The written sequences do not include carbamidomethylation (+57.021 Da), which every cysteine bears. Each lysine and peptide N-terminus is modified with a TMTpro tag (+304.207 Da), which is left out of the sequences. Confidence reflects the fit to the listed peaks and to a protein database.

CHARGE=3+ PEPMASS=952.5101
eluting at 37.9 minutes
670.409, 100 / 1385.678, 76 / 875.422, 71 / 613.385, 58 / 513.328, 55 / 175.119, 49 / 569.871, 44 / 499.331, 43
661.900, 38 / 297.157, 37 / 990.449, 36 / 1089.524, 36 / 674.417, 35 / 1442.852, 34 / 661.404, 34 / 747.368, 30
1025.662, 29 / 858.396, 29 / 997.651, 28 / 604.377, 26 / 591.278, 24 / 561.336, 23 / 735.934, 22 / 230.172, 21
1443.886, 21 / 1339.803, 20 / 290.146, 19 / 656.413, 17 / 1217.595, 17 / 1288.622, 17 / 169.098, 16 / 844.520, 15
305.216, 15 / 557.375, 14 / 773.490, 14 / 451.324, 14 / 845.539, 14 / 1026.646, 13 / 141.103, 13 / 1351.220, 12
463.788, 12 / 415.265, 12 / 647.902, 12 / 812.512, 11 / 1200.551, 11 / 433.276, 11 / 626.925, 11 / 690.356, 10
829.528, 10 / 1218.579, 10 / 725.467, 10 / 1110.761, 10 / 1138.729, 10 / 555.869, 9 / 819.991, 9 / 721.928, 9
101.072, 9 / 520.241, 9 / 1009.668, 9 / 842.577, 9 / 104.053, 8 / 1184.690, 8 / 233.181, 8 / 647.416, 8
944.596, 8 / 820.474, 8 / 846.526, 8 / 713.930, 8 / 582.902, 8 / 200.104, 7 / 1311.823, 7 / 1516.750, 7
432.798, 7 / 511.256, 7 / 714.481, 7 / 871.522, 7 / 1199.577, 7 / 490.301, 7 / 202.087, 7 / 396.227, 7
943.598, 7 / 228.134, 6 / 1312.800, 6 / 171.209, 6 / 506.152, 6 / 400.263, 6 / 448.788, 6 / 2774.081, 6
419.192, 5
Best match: RLPASPVISNMPAQVDQGVATEDR
How sure: 99%
PTMs: only the fixed ones
Elemental formula: C115[13C]7H204N34[15N]2O40S
Precursor error: +5.4 ppm
Explained intensity: 69%
Backbone bonds with an ion: 19 of 23
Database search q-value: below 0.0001
Protein: SH3 domain-binding protein 1 (Sh3bp1, P55194)
Residues: 628-651
Taxon: Mus musculus
Observed mass: 2854.508 Da
Residues the ladder does not order: R1-S5
Marked peaks:
m/z 101.07: imm(Q)
m/z 104.05: imm(M)
m/z 141.10: internal PA-CO
m/z 169.10: internal PA
m/z 175.12: y1
m/z 200.10: internal AQ
m/z 228.13: internal QV
m/z 290.15: y2
m/z 297.16: internal PAQ
m/z 305.22: whole tag
m/z 396.23: internal PAQV
m/z 415.27: b5²⁺
m/z 419.19: y3
m/z 463.79: b6²⁺
m/z 511.26: internal PAQVD
m/z 513.33: b7²⁺
m/z 520.24: y4
m/z 557.38: b2-NH3
m/z 569.87: b8²⁺
m/z 591.28: y5
m/z 604.38: b9-H2O²⁺
m/z 613.39: b9²⁺
m/z 661.40: b10-H2O²⁺
m/z 661.90: b10-NH3²⁺
m/z 670.41: b10²⁺
m/z 690.36: y6
m/z 725.47: b4-NH3
m/z 735.93: b11²⁺
m/z 747.37: y7
m/z 812.51: b5-NH3
m/z 819.99: b13²⁺
m/z 829.53: b5
m/z 858.40: y8-NH3
m/z 875.42: y8
m/z 990.45: y9
m/z 997.65: a7
m/z 1025.66: b7
m/z 1089.52: y10
m/z 1138.73: b8
m/z 1199.58: y11-H2O
m/z 1200.55: y11-NH3
m/z 1217.60: y11
m/z 1288.62: y12
m/z 1311.82: a10
m/z 1339.80: b10
m/z 1385.68: y13

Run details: Organism: Mus musculus. Recorded for this sample: material: medial prefrontal cortex. Protease for the digest: trypsin. MS instrument: Orbitrap Fusion Lumos.